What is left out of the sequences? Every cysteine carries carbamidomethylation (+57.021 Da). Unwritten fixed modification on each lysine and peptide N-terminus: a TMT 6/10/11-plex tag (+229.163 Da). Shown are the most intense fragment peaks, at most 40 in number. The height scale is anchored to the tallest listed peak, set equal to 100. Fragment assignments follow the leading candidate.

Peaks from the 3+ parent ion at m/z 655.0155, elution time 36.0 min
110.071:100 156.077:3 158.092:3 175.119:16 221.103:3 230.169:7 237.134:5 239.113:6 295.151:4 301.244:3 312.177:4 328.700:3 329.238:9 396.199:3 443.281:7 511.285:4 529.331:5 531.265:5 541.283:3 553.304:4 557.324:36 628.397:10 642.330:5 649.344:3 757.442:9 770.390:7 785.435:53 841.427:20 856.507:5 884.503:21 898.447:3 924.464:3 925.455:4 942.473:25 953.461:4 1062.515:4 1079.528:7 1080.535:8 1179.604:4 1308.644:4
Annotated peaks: 175.119 [y1]; 312.177 [y2]; 541.283 [y4]; 642.330 [y5]; 770.390 [y6]; 841.427 [y7]; 942.473 [y8]; 1079.528 [y9]; 329.238 [b1]; 443.281 [b2]; 557.324 [b3]; 785.435 [b5]; 884.503 [b6]; 511.285 [b7(2+)]; 158.092 [y1-17]; 295.151 [y2-17]; 396.199 [y3-17]; 924.464 [y8-18]; 925.455 [y8-17]; 1062.515 [y9-17]; 531.265 [y9-18(2+)]; 301.244 [a1]; 529.331 [a3]; 757.442 [a5]; 856.507 [a6]; 649.344 [p-17(3+)]; 221.103 [internal HT-18]; 237.134 [internal VH]; 239.113 [internal HT]; 110.071 [immonium H]; 230.169 [intact tag]; 1080.535 [y9 13C]
Sequence: VNNVEVHTAQTQTHR - near certain, 99%
Mods: only the fixed ones | Elemental formula: C79[13C]4H136N27[15N]O27 | Theoretical neutral mass: 1962.0234 Da | Explained intensity: 92% | Bonds covered: 12 of 14 | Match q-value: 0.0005 | Observed mass: 1962.025 Da | Peptide ends: one end was not made by the enzyme

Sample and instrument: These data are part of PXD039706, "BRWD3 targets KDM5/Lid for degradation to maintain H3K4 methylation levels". The sample was sourced from Drosophila melanogaster. Sample details: material: embryos; time: 18-24 h after egg laying; extract: anti-HA immunoprecipitation; mixed conditions: BRWD3-HA IP and Oregon-R control IP, 3 replicates each. The protein sample was treated with trypsin for digestion. Instrument: Orbitrap Fusion, HCD.